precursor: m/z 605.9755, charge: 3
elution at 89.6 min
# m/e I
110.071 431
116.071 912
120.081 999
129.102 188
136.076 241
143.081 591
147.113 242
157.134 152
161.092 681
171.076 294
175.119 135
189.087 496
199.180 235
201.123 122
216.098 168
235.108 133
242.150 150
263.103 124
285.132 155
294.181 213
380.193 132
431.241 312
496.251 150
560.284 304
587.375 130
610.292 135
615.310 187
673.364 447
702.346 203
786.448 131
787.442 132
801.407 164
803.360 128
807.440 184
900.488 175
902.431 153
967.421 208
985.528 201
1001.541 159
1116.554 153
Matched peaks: 147.11: y1 +K, 615.31: y7, 702.35: y8 +S, 801.41: y9 +V, 803.36: b7, 902.43: b8 +V, 129.10: y1-H2O, 201.12: y2-NH3, 136.08: imm Y
Call: IPDYQDAVIVSPDAGGAK (prob. 0.90)
Elemental formula: C80H126N20O28
Calculated monoisotopic mass: 1814.9050 Da
Cleavages seen: 6 of 17
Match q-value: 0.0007
Measured neutral mass: 1814.905 Da
Residues the ladder does not order: I1-A7, P12-A17

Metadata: Digested with trypsin. Note that fragmentation was by HCD.